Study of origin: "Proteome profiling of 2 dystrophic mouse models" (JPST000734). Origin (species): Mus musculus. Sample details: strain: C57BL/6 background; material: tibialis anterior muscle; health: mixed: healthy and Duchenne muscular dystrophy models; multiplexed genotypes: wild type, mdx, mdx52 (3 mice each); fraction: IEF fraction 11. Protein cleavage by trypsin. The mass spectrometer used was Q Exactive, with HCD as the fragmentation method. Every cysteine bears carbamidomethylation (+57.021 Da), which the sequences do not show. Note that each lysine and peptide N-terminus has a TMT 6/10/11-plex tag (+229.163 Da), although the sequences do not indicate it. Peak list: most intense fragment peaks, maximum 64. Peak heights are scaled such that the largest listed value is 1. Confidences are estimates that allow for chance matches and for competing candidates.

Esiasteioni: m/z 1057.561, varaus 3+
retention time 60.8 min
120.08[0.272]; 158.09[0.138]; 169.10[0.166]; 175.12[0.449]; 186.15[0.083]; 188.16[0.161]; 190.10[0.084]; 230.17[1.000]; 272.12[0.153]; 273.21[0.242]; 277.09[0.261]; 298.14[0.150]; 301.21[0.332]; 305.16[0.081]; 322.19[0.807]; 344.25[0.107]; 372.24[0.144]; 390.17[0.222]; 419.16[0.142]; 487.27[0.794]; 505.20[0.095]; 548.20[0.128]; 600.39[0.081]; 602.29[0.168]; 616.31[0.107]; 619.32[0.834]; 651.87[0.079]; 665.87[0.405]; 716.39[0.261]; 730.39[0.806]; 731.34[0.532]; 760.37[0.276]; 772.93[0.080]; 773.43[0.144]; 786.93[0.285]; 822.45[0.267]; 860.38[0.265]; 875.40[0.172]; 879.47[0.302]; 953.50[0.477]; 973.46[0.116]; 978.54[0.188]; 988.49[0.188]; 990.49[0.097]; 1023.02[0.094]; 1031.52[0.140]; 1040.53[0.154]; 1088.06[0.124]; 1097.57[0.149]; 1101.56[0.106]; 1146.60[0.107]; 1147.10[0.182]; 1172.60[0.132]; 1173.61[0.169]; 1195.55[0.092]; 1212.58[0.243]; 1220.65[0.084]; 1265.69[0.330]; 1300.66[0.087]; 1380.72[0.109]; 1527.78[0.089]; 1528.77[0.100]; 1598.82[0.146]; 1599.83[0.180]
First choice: AADEDELKEIAFDSSLVFIPAEFR [99%]
PTMs: only the fixed ones; Observed mass: 3169.661 Da; Residues the ladder does not order: F18-I19, P20-E22
Fragment matches:
y1: 175.12
y2: 322.19
y5: 619.32
y7: 879.47
y8: 978.54
y11: 1265.69
y12: 1380.72
y13: 1527.78
y14: 1598.82
b1: 301.21
b2: 372.24
b3: 487.27
b4: 616.31
b5: 731.34
b6: 860.38
b7: 973.46
b8++: 665.87
b9++: 730.39
b10++: 786.93
b11++: 822.45
b13++: 953.50
b15++: 1040.53
b17++: 1146.60
y1-NH3: 158.09
y2-NH3: 305.16
y5-NH3: 602.29
b15-H2O++: 1031.52
b16-H2O++: 1088.06
a1: 273.21
a2: 344.25
int. PA: 169.10
int. PAE: 298.14
int. ELK: 600.39
immonium F: 120.08
cleaved tag: 230.17
b17++ 13C: 1147.10
y13 13C: 1528.77
y14 13C: 1599.83